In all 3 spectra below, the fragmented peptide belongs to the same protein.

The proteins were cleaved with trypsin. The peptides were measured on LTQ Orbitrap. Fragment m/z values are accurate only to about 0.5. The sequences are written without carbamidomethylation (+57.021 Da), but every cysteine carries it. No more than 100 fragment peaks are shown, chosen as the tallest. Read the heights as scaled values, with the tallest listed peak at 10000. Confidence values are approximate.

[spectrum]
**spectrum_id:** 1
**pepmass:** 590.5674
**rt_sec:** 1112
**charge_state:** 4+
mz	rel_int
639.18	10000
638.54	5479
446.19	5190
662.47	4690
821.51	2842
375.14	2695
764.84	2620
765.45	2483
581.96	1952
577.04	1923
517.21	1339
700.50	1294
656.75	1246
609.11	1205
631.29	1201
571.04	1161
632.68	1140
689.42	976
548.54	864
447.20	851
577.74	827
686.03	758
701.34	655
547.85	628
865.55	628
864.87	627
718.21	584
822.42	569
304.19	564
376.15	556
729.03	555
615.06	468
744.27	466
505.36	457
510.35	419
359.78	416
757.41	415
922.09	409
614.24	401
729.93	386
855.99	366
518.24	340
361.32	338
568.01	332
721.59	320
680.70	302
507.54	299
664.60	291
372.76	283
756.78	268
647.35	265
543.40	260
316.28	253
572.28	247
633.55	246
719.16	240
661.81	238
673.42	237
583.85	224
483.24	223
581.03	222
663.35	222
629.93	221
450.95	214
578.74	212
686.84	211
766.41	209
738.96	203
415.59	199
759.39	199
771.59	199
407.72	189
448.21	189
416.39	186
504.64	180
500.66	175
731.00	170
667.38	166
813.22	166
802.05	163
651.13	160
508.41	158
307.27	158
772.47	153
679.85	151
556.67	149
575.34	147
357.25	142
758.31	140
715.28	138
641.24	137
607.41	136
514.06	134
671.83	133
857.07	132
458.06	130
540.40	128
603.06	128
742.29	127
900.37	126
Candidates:
* TTKSELVAAIAKDAELSNAAAER (confidence 99%)
Peaks accounted for:
m/z 304.19: y2
m/z 375.14: y3
m/z 376.15: y3 13C
m/z 446.19: y4
m/z 447.20: y4 13C
m/z 517.21: y5
m/z 518.24: y5 13C
m/z 577.04: b17^3
m/z 631.29: y6
m/z 662.47: b20^3
m/z 700.50: b14^2
m/z 718.21: y7
m/z 719.16: y7 13C
m/z 764.84: b15^2
m/z 821.51: b16^2

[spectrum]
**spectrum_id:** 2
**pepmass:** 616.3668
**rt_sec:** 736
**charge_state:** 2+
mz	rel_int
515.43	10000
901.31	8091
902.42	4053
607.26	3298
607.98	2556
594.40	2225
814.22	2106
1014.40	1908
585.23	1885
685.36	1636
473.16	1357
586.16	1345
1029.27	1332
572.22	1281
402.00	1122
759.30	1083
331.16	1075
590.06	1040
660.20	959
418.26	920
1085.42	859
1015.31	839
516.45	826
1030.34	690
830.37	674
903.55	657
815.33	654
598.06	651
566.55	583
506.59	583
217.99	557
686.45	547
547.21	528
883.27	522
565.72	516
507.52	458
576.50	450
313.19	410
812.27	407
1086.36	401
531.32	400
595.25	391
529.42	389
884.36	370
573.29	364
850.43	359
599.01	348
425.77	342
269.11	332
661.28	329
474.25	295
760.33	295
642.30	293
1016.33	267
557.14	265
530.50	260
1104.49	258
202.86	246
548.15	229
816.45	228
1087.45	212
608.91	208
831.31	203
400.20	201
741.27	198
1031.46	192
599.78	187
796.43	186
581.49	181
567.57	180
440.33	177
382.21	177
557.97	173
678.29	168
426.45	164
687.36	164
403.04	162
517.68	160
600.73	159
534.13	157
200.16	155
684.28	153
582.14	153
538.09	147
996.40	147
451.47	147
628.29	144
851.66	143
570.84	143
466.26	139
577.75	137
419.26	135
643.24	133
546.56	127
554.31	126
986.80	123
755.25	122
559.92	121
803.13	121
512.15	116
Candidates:
* TTKSELVAAIAK (confidence 99%)
Peaks accounted for:
m/z 202.86: b2
m/z 217.99: y2
m/z 331.16: y3 or b3
m/z 400.20: b4-H2O
m/z 402.00: y4
m/z 403.04: y4 13C
m/z 418.26: b4
m/z 419.26: b4 13C
m/z 473.16: y5
m/z 474.25: y5 13C
m/z 515.43: y10^2
m/z 547.21: b5
m/z 548.15: b5 13C
m/z 565.72: y11^2
m/z 572.22: y6
m/z 573.29: y6 13C
m/z 607.26: precursor-H2O^2
m/z 642.30: b6-H2O
m/z 660.20: b6
m/z 661.28: b6 13C
m/z 685.36: y7
m/z 686.45: y7 13C
m/z 759.30: b7
m/z 760.33: b7 13C
m/z 812.27: b8-H2O
m/z 814.22: y8
m/z 815.33: y8 13C
m/z 830.37: b8
m/z 831.31: b8 13C
m/z 901.31: y9 or b9
m/z 1014.40: b10
m/z 1015.31: b10 13C
m/z 1029.27: y10
m/z 1030.34: y10 13C
m/z 1085.42: b11
m/z 1086.36: b11 13C

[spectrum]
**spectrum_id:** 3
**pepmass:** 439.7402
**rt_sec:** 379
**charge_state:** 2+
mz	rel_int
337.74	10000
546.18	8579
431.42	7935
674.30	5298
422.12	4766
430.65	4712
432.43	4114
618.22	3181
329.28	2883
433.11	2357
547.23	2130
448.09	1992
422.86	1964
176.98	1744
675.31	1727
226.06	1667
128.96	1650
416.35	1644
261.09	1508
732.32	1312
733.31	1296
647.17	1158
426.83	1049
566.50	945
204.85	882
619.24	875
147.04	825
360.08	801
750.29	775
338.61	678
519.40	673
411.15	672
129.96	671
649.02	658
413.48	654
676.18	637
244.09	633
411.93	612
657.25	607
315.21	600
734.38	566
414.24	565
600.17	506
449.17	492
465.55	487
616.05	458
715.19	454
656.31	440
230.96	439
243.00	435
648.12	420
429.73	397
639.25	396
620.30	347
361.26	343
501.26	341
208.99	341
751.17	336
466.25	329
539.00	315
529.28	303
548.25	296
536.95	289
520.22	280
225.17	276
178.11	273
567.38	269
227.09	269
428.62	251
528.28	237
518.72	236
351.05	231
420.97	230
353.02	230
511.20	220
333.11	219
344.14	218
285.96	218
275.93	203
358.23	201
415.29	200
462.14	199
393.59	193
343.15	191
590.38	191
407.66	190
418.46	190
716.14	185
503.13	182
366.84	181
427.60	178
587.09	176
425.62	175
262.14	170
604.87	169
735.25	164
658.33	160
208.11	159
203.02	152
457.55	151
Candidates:
* GFKDAVNK (confidence 99%)
Peaks accounted for:
m/z 128.96: y1-H2O
m/z 147.04: y1
m/z 176.98: a2
m/z 244.09: y2-NH3
m/z 261.09: y2
m/z 333.11: b3
m/z 337.74: y6^2
m/z 360.08: y3
m/z 430.65: precursor-H2O^2
m/z 448.09: b4
m/z 449.17: b4 13C
m/z 501.26: b5-H2O
m/z 528.28: y5-H2O
m/z 546.18: y5
m/z 547.23: y5 13C
m/z 600.17: b6-H2O
m/z 618.22: b6
m/z 619.24: b6 13C
m/z 656.31: y6-H2O
m/z 657.25: y6-NH3
m/z 658.33: y6-NH3 13C
m/z 674.30: y6
m/z 675.31: y6 13C
m/z 732.32: b7

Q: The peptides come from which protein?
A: DNA-binding protein (hupB_1, A0A1C0XDT8, Ralstonia pickettii).

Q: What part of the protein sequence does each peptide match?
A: TTKSELVAAIAK (2-13), TTKSELVAAIAKDAELSNAAAER (2-24), GFKDAVNK (85-92).

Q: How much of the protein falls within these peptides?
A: 31 of 94 residues (33%).